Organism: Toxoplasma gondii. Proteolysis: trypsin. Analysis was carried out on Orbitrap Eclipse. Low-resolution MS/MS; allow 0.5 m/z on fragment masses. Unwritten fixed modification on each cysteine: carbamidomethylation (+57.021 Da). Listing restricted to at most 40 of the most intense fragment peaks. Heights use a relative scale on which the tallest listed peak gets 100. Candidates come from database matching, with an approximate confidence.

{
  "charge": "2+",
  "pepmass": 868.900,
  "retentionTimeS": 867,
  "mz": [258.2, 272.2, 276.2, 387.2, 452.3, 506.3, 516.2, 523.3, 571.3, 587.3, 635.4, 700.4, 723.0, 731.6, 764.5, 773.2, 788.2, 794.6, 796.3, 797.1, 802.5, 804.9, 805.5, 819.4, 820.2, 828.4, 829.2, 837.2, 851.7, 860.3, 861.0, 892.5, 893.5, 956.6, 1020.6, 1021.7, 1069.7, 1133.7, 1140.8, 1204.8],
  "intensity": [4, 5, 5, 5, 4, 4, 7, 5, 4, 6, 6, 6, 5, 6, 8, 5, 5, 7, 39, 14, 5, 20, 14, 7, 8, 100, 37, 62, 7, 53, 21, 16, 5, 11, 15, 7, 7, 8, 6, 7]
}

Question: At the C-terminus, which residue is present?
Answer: The residue is arginine (R).

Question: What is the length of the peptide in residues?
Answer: A total of 14 residues.

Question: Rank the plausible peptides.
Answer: QM[+15.9949]QEALKQEEM[+15.9949]SPR
Confidence: 99%

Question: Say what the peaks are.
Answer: y2 = 272.2 | y4 = 506.3 | y5 = 635.4 | y6 = 764.5 | y7 = 892.5 | y8 = 1020.6 | y9 = 1133.7 | y10 = 1204.8 | y12^2 = 731.6 | y13^2 = 804.9 | b2 = 276.2 | b2-H2O = 258.2 | b3-NH3 = 387.2 | b4-NH3 = 516.2 | b5-NH3 = 587.3 | b6-NH3 = 700.4 | b8-NH3 = 956.6 | p-H2O^2 = 860.3 | y7 iso1 = 893.5 | y8 iso1 = 1021.7

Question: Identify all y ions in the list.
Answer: y2, y4, y5, y6, y7, y8, y9, y10, y12 and y13.

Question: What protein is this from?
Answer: GAP45 (TGME49_223940, S8GEQ1), residues 142 to 155.

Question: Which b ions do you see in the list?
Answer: b2.